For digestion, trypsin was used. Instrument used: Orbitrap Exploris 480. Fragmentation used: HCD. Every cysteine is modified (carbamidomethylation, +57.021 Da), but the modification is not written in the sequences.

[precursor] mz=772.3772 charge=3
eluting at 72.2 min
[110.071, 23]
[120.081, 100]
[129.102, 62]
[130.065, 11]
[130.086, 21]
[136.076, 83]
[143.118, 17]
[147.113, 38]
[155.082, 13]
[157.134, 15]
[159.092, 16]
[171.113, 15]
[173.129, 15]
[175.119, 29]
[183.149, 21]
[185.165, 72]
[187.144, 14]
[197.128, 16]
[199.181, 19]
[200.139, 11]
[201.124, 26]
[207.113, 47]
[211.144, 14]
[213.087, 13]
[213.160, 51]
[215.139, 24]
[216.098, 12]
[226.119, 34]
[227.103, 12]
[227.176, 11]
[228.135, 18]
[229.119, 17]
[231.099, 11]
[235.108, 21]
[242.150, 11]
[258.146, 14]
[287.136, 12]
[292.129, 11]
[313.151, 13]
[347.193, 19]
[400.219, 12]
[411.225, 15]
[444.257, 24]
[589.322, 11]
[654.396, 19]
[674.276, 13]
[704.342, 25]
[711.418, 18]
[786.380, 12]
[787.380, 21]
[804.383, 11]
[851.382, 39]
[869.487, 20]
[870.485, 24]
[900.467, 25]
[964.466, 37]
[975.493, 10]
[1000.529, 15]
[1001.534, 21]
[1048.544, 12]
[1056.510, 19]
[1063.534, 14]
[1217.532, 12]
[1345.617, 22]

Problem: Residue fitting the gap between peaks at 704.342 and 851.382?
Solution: The interval measures 147.040 and matches methionine (M) with oxidation, residue mass 147.035.

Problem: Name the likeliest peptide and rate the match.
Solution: AYGSPQSLFATEVLM[Oxidation]DELAEK
Probability: 99%
Other contenders: -

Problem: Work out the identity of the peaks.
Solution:
147.113: y1
347.193: y3
589.322: y5
704.342: y6
851.382: y7
964.466: y8
1063.534: y9
235.108: b2
292.129: b3
804.383: b8
129.102: y1-H2O
130.086: y1-NH3
258.146: y2-H2O
787.380: y7-CH4SO
900.467: y8-CH4SO
674.276: b7-NH3
786.380: b8-H2O
207.113: a2
313.151: int. SPQ
120.081: Imm-F
136.076: Imm-Y